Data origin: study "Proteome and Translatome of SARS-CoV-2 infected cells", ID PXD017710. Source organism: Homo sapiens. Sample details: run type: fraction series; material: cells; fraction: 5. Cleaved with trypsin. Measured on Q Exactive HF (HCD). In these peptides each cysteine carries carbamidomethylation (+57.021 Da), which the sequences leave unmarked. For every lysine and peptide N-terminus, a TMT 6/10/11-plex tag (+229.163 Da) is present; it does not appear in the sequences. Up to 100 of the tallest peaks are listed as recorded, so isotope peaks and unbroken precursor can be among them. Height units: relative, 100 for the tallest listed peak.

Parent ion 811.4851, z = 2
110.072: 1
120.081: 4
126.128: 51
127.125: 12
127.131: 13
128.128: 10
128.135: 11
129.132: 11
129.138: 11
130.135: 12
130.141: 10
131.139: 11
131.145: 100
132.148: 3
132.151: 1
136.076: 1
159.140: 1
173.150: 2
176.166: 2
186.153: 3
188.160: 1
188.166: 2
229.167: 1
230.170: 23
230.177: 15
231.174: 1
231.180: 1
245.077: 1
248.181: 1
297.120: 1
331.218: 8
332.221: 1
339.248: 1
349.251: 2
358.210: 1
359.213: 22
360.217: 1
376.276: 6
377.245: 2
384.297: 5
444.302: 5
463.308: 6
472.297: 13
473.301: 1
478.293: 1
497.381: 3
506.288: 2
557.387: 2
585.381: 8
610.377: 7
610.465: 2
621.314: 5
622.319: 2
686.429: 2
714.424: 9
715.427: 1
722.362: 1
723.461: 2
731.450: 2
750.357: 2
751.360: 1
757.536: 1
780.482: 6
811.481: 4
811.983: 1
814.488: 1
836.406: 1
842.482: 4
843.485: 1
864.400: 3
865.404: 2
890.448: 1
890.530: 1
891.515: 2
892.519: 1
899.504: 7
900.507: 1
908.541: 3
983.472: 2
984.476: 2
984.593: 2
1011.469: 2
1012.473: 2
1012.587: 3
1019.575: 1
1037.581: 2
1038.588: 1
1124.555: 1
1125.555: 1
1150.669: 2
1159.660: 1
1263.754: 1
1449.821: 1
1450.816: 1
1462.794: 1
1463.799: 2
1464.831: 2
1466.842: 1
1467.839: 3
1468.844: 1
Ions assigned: 376.276 -> y1, 463.308 -> y2, 610.377 -> y3, 723.461 -> y4, 780.482 -> y5, 908.541 -> y6, 1037.581 -> y7, 1150.669 -> y8, 1263.754 -> y9, 359.213 -> b1, 472.297 -> b2, 585.381 -> b3, 714.424 -> b4, 842.482 -> b5, 899.504 -> b6, 1012.587 -> b7, 1159.660 -> b8, 890.530 -> y6-H2O, 891.515 -> y6-NH3, 1019.575 -> y7-H2O, 331.218 -> a1, 444.302 -> a2, 557.387 -> a3, 686.429 -> a4, 814.488 -> a5, 984.593 -> a7, 811.481 -> parent^2, 120.081 -> imm. F, 230.170 -> intact tag, 126.128 -> tag reporter, 127.125 -> tag reporter, 127.131 -> tag reporter, 128.128 -> tag reporter, 128.135 -> tag reporter, 129.132 -> tag reporter, 129.138 -> tag reporter, 130.135 -> tag reporter, 130.141 -> tag reporter, 131.139 -> tag reporter, 131.145 -> tag reporter, 132.148 -> tag reporter M+1, 231.174 -> intact tag M+1, 332.221 -> a1 M+1, 360.217 -> b1 M+1, 473.301 -> b2 M+1, 715.427 -> b4 M+1, 811.983 -> parent^2 M+1, 843.485 -> b5 M+1, 892.519 -> y6-NH3 M+1, 900.507 -> b6 M+1, 1038.588 -> y7 M+1
Ranked matches:
1. EILEQGLFSK | 99%
Elemental formula: C69[13C]8H126N14[15N]2O21; Theoretical neutral mass: 1620.9493 Da; Precursor mass error: +3.9 ppm; Intensity explained: 82%; Cleavages seen: 9 of 9; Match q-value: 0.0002; Protein match: Protein HTATIP2 (HTATIP2, Q9BUP3); Organism: Homo sapiens; Measured neutral mass: 1620.956 Da; Stretches of unproven order: none